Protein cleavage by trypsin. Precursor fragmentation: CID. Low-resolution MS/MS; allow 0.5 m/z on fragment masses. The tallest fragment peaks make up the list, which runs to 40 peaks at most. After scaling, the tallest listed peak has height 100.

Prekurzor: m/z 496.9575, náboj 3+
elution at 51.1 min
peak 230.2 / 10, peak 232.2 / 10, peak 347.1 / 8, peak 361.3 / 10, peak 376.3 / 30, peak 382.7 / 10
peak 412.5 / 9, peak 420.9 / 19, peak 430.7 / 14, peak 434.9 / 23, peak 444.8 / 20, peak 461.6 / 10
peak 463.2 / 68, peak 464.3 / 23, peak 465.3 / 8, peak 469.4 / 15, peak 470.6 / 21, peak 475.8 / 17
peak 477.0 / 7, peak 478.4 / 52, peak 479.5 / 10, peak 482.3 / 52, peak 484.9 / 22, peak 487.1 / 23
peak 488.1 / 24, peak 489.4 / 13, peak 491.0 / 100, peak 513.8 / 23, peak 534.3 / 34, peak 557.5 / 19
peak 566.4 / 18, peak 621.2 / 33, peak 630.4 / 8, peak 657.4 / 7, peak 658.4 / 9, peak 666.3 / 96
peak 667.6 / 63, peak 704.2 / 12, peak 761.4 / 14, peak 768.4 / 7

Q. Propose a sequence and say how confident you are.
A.
- (tmt)-RFSTFSASK(tmt) (99%)

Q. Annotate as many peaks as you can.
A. y2++ 232.2 | b4++ 361.3 | y1+ 376.3 | b5++ 434.9 | y2+ 463.2 | y2+ M+1 464.3 | b6++ 478.4 | precursor-H2O+++ 491.0 | b7++ 513.8 | y3+ 534.3 | b8++ 557.5 | y4+ 621.2 | y5+ 768.4

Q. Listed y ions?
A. y1, y2, y3, y4 and y5.